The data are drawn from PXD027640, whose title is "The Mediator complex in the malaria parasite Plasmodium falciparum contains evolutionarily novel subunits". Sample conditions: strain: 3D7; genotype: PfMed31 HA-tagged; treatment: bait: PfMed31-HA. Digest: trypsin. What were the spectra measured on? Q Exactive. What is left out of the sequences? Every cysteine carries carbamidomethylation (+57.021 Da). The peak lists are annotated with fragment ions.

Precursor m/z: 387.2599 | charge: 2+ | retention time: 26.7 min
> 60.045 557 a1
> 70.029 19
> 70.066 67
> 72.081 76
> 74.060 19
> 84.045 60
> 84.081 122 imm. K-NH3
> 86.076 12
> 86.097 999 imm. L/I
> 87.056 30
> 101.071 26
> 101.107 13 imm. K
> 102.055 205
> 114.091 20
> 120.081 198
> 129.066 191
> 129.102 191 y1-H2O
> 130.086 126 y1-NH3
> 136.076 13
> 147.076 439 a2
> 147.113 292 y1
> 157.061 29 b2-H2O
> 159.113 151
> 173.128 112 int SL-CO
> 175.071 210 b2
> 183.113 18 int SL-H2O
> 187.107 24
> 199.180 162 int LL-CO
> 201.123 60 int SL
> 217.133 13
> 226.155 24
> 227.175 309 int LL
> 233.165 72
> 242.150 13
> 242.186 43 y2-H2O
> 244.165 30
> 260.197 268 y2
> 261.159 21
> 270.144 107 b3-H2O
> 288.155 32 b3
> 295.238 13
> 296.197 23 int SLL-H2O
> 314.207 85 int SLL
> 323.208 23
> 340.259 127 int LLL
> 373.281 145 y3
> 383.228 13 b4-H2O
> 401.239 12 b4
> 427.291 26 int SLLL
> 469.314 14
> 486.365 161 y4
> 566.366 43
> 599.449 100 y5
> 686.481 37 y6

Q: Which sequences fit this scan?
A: SSLLLLK
Match confidence: very high, 99%

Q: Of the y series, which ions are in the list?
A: y1, y2, y3, y4, y5 and y6.

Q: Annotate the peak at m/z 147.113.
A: For m/z 147.113, the assignment is y1: the last residue (K), charge 1+.